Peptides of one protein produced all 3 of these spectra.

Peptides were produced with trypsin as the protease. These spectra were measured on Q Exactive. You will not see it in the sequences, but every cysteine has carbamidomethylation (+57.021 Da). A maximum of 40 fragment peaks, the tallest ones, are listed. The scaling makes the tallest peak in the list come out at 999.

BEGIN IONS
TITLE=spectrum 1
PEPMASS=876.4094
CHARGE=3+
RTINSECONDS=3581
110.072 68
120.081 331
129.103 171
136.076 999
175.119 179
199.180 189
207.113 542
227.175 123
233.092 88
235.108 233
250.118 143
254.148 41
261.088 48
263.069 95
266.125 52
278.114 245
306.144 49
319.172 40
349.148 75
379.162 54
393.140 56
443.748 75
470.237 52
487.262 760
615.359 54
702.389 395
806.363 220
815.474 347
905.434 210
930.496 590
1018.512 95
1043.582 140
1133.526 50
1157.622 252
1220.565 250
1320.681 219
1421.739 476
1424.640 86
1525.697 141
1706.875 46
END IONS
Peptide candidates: {"AYNYDM[+15.9949]FDGITYNIDISKPAGSR": "very strong"}
Labelled peaks: imm F = 120.081 | imm Y = 136.076 | y(1) = 175.119 | a(2) = 207.113 | b(2) = 235.108 | internal-YN-CO = 250.118 | internal-DM[+15.9949] = 263.069 | internal-YN = 278.114 | y(3) = 319.172 | b(3) = 349.148 | internal-TYN = 379.162 | internal-NYD = 393.140 | y(5)-NH3 = 470.237 | y(5) = 487.262 | y(6) = 615.359 | y(7) = 702.389 | y(8) = 815.474 | y(9) = 930.496 | y(10) = 1043.582 | y(11) = 1157.622 | y(12) = 1320.681 | y(13) = 1421.739 | y(16) = 1706.875

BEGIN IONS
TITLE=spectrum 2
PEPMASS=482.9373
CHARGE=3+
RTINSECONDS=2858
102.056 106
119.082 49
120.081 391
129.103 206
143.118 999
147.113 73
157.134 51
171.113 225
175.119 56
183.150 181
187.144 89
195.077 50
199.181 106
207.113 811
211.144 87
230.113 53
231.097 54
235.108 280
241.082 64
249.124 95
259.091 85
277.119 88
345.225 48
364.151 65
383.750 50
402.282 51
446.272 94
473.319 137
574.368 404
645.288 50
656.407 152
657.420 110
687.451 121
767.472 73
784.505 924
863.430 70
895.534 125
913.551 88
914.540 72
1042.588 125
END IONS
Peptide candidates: {"GLSFEEPLTAVRK": "very strong"}
Labelled peaks: imm E = 102.056 | imm F = 120.081 | y(1)-H2O = 129.103 | a(2) = 143.118 | y(1) = 147.113 | b(2) = 171.113 | internal-PL-CO = 183.150 | internal-SF-CO = 207.113 | internal-PL = 211.144 | internal-EE-CO = 231.097 | internal-SF = 235.108 | internal-EE-H2O = 241.082 | internal-FE-CO = 249.124 | internal-EE = 259.091 | internal-FE = 277.119 | internal-SFE = 364.151 | y(7)-H2O^2 = 383.750 | y(3) = 402.282 | y(4) = 473.319 | y(5) = 574.368 | b(6)-H2O = 645.288 | y(6) = 687.451 | y(7)-NH3 = 767.472 | y(7) = 784.505 | y(8)-H2O = 895.534 | y(8) = 913.551 | y(9) = 1042.588

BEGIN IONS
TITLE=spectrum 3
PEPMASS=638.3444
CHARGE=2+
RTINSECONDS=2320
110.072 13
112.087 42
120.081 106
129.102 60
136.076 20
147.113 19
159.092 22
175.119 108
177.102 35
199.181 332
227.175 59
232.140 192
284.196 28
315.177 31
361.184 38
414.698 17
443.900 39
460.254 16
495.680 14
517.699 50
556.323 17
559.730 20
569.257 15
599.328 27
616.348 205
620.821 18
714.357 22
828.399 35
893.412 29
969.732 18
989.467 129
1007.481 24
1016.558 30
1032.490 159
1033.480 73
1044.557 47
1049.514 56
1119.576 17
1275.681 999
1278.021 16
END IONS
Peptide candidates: {"LIGFNDRVEGR": "very strong"}
Labelled peaks: imm R-NH3 = 112.087 | imm F = 120.081 | y(1) = 175.119 | a(2) = 199.181 | b(2) = 227.175 | y(2) = 232.140 | b(3) = 284.196 | y(3) = 361.184 | y(7)-NH3^2 = 414.698 | y(4) = 460.254 | y(5)-NH3 = 599.328 | y(5) = 616.348 | y(6)-NH3 = 714.357 | y(7)-NH3 = 828.399 | a(9) = 1016.558 | y(9)-NH3 = 1032.490 | b(9) = 1044.557 | y(9) = 1049.514 | precursor = 1275.681

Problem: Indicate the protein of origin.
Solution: 5'-nucleotidase, C-terminal domain protein (Modular protein) (FUT82_02800, A0A0B7GW18, Treponema phagedenis).

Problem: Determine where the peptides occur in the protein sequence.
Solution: GLSFEEPLTAVRK (223-235), AYNYDMFDGITYNIDISKPAGSR (485-507), LIGFNDRVEGR (585-595).

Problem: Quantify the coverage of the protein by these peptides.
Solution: Coverage = 47/629 residues = 7%.